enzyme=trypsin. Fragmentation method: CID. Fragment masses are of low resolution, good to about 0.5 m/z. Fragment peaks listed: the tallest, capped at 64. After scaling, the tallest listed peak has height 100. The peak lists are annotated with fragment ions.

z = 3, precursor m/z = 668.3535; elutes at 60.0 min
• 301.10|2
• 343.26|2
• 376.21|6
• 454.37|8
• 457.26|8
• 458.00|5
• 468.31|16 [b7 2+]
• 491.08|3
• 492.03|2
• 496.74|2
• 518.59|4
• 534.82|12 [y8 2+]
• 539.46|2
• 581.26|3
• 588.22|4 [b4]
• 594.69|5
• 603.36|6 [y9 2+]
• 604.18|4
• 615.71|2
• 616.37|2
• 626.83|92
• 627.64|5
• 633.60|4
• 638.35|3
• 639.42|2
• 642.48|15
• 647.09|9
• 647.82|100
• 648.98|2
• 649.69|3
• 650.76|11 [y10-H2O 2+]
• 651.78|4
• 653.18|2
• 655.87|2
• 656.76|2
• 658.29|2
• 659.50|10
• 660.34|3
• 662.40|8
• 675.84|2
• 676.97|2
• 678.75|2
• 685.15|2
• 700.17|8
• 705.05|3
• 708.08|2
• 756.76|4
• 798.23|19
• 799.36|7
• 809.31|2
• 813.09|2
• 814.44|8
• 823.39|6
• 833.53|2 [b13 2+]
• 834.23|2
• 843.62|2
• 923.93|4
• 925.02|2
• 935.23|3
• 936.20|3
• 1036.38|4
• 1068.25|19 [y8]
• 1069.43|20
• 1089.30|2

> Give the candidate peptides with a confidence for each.
[+229.1629]-SLSAPLHPEFEEVYR
Assignment confidence: 0.98

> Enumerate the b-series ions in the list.
b4, b7 and b13.